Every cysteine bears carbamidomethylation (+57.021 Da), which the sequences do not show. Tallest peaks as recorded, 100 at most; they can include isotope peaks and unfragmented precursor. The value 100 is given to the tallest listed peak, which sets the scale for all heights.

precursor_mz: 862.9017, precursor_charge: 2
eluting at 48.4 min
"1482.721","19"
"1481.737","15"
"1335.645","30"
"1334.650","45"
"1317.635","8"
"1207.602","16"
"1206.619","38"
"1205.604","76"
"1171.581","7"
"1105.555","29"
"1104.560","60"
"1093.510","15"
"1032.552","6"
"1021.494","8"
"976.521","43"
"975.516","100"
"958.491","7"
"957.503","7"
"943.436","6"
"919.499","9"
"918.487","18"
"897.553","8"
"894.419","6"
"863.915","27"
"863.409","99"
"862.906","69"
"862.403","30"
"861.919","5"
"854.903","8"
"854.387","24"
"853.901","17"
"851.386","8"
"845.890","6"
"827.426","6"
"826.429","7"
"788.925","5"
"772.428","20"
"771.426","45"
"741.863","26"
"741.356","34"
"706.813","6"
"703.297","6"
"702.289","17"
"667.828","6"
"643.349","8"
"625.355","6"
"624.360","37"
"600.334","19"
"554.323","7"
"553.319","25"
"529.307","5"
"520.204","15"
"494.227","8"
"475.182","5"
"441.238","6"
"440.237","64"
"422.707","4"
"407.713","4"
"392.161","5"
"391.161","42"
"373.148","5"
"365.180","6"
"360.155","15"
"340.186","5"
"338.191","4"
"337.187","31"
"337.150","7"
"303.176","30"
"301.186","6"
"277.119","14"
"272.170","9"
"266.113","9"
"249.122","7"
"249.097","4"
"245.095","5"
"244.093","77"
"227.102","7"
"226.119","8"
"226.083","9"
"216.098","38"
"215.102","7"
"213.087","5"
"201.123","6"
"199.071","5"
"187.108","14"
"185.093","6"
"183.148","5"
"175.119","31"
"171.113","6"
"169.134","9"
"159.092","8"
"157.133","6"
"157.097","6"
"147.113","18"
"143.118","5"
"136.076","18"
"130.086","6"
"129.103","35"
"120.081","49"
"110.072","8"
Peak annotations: y8 at 975.52, parent²⁺ 13C at 863.41, b2 at 244.09, y10 at 1205.60, parent²⁺ at 862.91, y3 at 440.24, y9 at 1104.56, imm(F) at 120.08, y6 at 771.43, y11 at 1334.65, y8 13C at 976.52, b3 at 391.16, a2 at 216.10, y5 at 624.36, y12²⁺ at 741.36, y1 at 175.12, y11 13C at 1335.65, y2 at 303.18, y9 13C at 1105.56, parent²⁺ 13C2 at 863.92, y12²⁺ 13C at 741.86, y4 at 553.32, parent-NH3²⁺ at 854.39, y6 13C at 772.43, y7 at 918.49, parent-H2O²⁺ at 853.90, b4 at 520.20, EF internal at 277.12, b2-H2O at 226.08, imm(H) at 110.07, EF-CO internal at 249.12, y4 13C at 554.32, y8-NH3 at 958.49, y11²⁺ at 667.83, y3 13C at 441.24, b3-H2O at 373.15, b2 13C at 245.10, b3 13C at 392.16
Matches:
1. NEFETEGFFALHQR [99%]
Calculated mass: 1723.7954 Da
Bonds covered: 12 of 13
Protein match: Protein kinase C theta type (PRKCQ, Q04759)
Residues: 132-145
Species: Homo sapiens
Residues whose order the peaks leave open: N1-E2

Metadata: The sample under study is from Homo sapiens. Method used for fragmentation: HCD.